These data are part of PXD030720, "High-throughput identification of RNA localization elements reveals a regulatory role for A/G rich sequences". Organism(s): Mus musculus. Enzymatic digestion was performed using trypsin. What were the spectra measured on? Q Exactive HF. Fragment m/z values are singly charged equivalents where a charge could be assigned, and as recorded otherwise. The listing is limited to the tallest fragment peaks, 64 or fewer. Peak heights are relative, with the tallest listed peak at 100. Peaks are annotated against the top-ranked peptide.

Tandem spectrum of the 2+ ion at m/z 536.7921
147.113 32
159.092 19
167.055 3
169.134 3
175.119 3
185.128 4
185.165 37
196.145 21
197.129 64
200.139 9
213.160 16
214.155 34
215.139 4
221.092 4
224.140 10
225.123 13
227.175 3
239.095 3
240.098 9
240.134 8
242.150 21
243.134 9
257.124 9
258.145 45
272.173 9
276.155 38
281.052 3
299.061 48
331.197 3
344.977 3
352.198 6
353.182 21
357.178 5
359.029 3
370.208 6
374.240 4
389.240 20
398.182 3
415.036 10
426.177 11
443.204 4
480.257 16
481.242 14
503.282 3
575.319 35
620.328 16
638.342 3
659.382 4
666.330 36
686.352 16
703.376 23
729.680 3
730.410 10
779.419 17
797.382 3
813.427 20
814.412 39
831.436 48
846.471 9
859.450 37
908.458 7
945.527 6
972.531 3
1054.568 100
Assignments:
* 147.113 = y1 +K
* 276.155 = y2 +E
* 389.240 = y3 +I
* 575.319 = y4 +W
* 703.376 = y5 +Q
* 831.436 = y6 +Q
* 242.150 = b2 +QI
* 370.208 = b3 +Q
* 258.145 = y2-H2O
* 686.352 = y5-NH3
* 813.427 = y6-H2O
* 814.412 = y6-NH3
* 224.140 = b2-H2O
* 225.123 = b2-NH3
* 353.182 = b3-NH3
* 480.257 = b4-H2O
* 481.242 = b4-NH3
* 666.330 = b5-H2O
* 779.419 = b6-H2O
* 908.458 = b7-H2O
* 214.155 = a2
* 215.139 = int(IE-CO)
* 243.134 = int(IE)
* 257.124 = int(QQ)
* 443.204 = int(QQW)
* 159.092 = imm(W)
Peptide candidates:
* QIQQWIEK, almost certain
PTMs: none
Chemical formula: C49H77N13O14
Calculated mass: 1071.5713 Da
Mass error: -1.5 ppm
Taxon: Mus musculus